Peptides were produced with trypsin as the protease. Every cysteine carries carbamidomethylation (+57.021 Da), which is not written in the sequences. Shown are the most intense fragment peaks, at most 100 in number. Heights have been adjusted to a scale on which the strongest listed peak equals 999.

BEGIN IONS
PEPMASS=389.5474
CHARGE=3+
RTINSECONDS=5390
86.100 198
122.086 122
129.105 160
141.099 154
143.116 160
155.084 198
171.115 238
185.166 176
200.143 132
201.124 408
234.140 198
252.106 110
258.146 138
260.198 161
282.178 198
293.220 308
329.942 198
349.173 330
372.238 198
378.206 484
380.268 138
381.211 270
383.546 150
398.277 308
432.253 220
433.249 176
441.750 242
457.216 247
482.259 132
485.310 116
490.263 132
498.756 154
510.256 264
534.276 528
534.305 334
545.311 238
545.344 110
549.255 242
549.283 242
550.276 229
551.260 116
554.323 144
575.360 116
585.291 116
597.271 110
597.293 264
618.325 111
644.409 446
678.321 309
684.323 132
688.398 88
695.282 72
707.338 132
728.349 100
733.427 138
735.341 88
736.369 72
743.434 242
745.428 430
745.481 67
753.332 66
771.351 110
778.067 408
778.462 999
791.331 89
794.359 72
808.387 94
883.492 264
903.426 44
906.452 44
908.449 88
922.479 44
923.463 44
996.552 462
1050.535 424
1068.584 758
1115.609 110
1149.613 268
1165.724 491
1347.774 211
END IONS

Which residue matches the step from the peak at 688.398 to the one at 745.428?
gap=57.030; residue=glycine (G); residue mass=57.021

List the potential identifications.
VANHGNGSGLLK
ID confidence: very strong

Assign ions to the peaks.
{"y11^2": 534.276, "y8": 745.428, "y11-NH3": 1050.535, "y9^2": 441.750, "b2": 171.115, "y2": 260.198, "a2": 143.116, "y10^2": 498.756, "prec-H2O^3": 383.546, "y10-NH3^2": 490.263, "y7": 688.398, "b9": 794.359}

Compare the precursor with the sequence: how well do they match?
The expected m/z is 389.5474, making the error 0.0 ppm.